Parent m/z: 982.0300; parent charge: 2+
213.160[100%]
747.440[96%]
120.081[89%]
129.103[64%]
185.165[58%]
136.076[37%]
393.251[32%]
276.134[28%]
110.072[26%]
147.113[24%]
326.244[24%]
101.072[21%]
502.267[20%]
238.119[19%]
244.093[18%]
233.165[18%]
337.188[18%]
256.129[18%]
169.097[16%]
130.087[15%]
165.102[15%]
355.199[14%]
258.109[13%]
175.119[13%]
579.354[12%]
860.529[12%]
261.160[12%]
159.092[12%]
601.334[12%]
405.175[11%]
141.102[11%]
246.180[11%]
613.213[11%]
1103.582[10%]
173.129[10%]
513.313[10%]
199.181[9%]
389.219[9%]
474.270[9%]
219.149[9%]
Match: VLIFQEENEIPASVFVK picked at isotope +1
Estimated probability: 70%
Also possible: VLIFQEEN[Deamidated]EIPASVFVK (10%); VLIFQ[Deamidated]EENEIPASVFVK (10%)
Protein: Caveolae-associated protein 2 (CAVIN2, O95810) | Taxon: Homo sapiens
Peak annotations (first sequence): 101.07 = immonium Q, 120.08 = immonium F, 129.10 = y1-H2O, 130.09 = y1-NH3, 141.10 = int. PA-CO, 147.11 = y1, 169.10 = int. PA, 185.17 = a2, 213.16 = b2, 233.17 = int. IF-CO, 238.12 = int. PAS-H2O, 244.09 = int. EN, 246.18 = y2, 256.13 = int. PAS, 258.11 = int. QE, 261.16 = int. IF, 276.13 = int. FQ, 326.24 = b3, 355.20 = int. PASV, 389.22 = int. IFQ, 393.25 = y3, 405.18 = int. FQE, 502.27 = int. PASVF, 579.35 = y5, 601.33 = int. PASVFV, 747.44 = y7, 860.53 = y8

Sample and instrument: The analysed material came from Homo sapiens. Sample details: material: peripheral blood mononuclear cells; treatment: untreated control; extract: cytoplasmic proteins; method: LC-MS/MS, Q Exactive. The sample was digested using trypsin. Fragmentation method: HCD.